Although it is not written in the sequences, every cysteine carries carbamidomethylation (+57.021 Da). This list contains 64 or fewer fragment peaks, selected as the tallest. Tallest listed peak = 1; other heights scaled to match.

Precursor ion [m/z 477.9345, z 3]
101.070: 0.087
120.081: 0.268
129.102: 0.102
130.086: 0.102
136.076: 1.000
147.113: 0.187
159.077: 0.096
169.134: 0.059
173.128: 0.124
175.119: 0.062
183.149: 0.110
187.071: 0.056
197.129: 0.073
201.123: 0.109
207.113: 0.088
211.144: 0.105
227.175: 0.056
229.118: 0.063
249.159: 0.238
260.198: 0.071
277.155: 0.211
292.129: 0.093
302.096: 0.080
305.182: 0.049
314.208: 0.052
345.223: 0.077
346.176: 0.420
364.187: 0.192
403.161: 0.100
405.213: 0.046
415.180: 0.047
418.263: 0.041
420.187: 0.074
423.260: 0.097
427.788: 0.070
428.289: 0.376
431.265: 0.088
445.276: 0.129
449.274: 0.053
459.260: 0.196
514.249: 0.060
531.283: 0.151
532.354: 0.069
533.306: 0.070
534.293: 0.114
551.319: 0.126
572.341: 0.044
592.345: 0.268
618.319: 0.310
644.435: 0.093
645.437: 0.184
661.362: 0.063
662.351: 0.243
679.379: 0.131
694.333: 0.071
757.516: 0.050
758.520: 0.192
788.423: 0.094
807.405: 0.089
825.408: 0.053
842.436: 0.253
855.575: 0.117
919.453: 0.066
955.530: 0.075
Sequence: LYSIIYQQYLK (prob. 0.99)
Formula: C70H106N14O18; Theoretical neutral mass: 1430.7810 Da; Share of listed intensity explained: 54%; Backbone bonds with an ion: 9 of 10; Source protein: Histone acetyltransferase type B catalytic subunit (SMACR_08892, A0A8S9A613); Protein positions: 264-274; Organism: Sordaria macrospora; Neutral mass: 1430.782 Da
Ion assignments:
| m/z | ion |
|---|---|
| 147.11 | y_1 |
| 260.20 | y_2 |
| 423.26 | y_3 |
| 551.32 | y_4 |
| 679.38 | y_5 |
| 842.44 | y_6 |
| 955.53 | y_7 |
| 277.16 | b_2 |
| 364.19 | b_3 |
| 129.10 | y_1-H2O |
| 130.09 | y_1-NH3 |
| 533.31 | y_4-H2O |
| 534.29 | y_4-NH3 |
| 662.35 | y_5-NH3 |
| 825.41 | y_6-NH3 |
| 346.18 | b_3-H2O |
| 459.26 | b_4-H2O |
| 572.34 | b_5-H2O |
| 249.16 | a_2 |
| 173.13 | internal SI-CO |
| 201.12 | internal SI |
| 227.18 | internal II |
| 292.13 | internal YQ |
| 314.21 | internal SII |
| 405.21 | internal IYQ |
| 420.19 | internal YQQ |
| 101.07 | immonium Q |
| 136.08 | immonium Y |
Probable co-eluting peptide: DADLVMGLSGEAVR (3+, m/z 478.24): y_1 175.12, b_2 187.07, b_3 302.10, y_3 345.22, b_4 415.18, b_5 514.25, y_6 618.32, y_8 788.42

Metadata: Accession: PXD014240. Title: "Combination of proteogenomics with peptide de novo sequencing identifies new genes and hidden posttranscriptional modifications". In terms of species, the sample is from Sordaria macrospora. Experimental condition: strain: R19027 (wild type); genotype: wild type; genome: PRJNA391581; material: mycelium; time: 7 days; medium: BMM liquid medium; method: trypsin digestion, pH 8. Digested with trypsin.